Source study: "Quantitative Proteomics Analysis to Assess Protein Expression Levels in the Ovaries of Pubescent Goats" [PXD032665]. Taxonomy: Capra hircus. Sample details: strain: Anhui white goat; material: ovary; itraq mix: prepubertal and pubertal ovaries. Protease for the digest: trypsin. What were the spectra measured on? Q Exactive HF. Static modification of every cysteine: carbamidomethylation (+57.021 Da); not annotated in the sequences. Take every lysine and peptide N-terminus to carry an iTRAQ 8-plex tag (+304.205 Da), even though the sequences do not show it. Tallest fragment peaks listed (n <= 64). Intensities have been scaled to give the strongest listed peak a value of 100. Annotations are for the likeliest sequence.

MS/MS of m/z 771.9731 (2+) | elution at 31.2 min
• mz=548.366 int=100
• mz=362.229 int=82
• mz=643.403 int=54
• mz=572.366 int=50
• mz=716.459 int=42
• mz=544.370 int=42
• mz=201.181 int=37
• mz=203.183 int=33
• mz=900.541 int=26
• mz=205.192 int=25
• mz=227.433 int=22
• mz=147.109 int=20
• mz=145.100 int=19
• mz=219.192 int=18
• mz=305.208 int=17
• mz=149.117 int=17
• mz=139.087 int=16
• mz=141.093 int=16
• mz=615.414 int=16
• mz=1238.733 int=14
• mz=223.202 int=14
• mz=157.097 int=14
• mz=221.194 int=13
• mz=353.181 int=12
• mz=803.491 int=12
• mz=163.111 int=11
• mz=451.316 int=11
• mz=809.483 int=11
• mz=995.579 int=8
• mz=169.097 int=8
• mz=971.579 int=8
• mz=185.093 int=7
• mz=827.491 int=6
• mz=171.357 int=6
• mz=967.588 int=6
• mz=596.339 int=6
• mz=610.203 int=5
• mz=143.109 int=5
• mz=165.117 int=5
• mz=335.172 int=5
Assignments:
| m/z | ion |
|---|---|
| 451.32 | y1 +K |
| 548.37 | y2 +P |
| 716.46 | y4 +PA |
| 803.49 | y5 +S |
| 900.54 | y6 +P |
| 971.58 | y7 +A |
| 362.23 | b1 +G |
| 572.37 | b3 +PL |
| 643.40 | b4 +A |
| 827.49 | b6 +PS |
| 995.58 | b8 +PA |
| 809.48 | b6-H2O |
| 544.37 | a3 |
| 615.41 | a4 |
| 967.59 | a8 |
| 157.10 | internal-PS-CO |
| 169.10 | internal-AP |
| 185.09 | internal-PS |
| 353.18 | internal-APSP |
Ranked matches:
1) GPLAPSPAPK - 99%
Error: -4.8 ppm | Share of listed intensity explained: 61% | Bonds covered: 7 of 9 | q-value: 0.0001